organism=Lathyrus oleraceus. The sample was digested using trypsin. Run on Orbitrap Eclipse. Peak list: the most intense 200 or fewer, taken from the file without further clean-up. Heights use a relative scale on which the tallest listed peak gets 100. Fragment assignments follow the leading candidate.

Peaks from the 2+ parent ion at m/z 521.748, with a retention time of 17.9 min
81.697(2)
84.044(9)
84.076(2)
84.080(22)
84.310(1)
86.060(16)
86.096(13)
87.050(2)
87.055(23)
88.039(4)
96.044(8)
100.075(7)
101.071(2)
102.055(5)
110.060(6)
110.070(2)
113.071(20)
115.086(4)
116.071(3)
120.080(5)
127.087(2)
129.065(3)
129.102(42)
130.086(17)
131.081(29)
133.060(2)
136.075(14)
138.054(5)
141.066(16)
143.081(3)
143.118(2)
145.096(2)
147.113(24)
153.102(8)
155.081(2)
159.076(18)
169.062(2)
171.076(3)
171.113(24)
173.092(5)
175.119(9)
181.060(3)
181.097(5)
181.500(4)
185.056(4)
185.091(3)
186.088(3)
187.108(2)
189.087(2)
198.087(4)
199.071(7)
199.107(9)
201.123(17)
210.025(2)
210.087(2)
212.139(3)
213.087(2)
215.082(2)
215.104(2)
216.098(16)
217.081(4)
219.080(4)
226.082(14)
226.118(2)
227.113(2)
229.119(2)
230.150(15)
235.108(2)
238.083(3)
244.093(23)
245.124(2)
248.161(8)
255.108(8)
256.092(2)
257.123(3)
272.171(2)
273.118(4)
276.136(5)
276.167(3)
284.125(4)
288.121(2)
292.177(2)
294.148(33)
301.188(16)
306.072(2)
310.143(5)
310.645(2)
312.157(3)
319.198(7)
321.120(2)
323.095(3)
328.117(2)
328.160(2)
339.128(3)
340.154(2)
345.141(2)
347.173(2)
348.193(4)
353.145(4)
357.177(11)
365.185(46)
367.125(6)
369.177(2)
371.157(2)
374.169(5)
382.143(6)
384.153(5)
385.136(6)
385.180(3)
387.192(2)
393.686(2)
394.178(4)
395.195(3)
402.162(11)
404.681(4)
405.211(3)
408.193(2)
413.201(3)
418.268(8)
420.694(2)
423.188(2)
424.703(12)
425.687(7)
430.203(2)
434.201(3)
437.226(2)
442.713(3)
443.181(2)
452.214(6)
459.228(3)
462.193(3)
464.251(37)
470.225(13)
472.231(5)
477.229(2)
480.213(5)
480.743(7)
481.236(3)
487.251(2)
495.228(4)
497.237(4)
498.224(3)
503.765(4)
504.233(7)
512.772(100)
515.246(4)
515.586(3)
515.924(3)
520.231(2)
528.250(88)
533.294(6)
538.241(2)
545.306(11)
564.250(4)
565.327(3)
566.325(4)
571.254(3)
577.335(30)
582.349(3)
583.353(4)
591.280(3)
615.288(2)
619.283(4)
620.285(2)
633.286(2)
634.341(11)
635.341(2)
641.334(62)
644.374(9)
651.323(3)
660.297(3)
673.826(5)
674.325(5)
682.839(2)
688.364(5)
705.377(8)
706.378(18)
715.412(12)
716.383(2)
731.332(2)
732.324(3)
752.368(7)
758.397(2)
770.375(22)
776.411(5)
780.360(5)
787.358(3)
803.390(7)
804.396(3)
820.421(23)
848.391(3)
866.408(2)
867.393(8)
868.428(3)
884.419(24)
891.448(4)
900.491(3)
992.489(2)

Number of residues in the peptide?
Its length is 9 residues.

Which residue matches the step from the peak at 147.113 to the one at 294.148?
They sit 147.035 apart, and that matches methionine (M) with oxidation (residue mass 147.035).

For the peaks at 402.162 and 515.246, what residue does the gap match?
The two peaks differ by 113.084; this matches leucine or isoleucine (L/I), residue mass 113.084.

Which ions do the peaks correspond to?
147.113 (y1 +K), 294.148 (y2 +M[Oxidation]), 365.185 (y3 +A), 528.250 (y4 +Y), 641.334 (y5 +L), 770.375 (y6 +E), 884.419 (y7 +N), 442.713 (y7++), 159.076 (b2 +GT), 273.118 (b3 +N), 402.162 (b4 +E), 515.246 (b5 +L), 129.102 (y1-H2O), 130.086 (y1-NH3), 230.150 (y2-CH4SO), 276.136 (y2-H2O), 301.188 (y3-CH4SO), 347.173 (y3-H2O), 464.251 (y4-CH4SO), 577.335 (y5-CH4SO), 706.378 (y6-CH4SO), 752.368 (y6-H2O), 820.421 (y7-CH4SO), 866.408 (y7-H2O), 867.393 (y7-NH3), 434.201 (y7-NH3++), 141.066 (b2-H2O), 255.108 (b3-H2O), 256.092 (b3-NH3), 384.153 (b4-H2O), 385.136 (b4-NH3), 497.237 (b5-H2O), 498.224 (b5-NH3), 660.297 (b6-H2O), 731.332 (b7-H2O), 732.324 (b7-NH3), 131.081 (a2), 245.124 (a3), 374.169 (a4), 487.251 (a5), 345.141 (internal-TNE), 348.193 (internal-LYA), 357.177 (internal-NEL), 382.143 (internal-YAM[Oxidation]), 495.228 (internal-LYAM[Oxidation]), 84.044 (imm(E-H2O)), 84.080 (imm(K-NH3)), 86.096 (imm(L/I)), 87.055 (imm(N)), 102.055 (imm(E)), 136.075 (imm(Y))

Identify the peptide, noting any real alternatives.
GTNELYAM[Oxidation]K 99%

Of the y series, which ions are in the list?
y1, y2, y3, y4, y5, y6 and y7.

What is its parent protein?
non-specific serine/threonine protein kinase (KIW84_043319, A0A9D4XEW3, Pisum sativum), residues 612 to 620.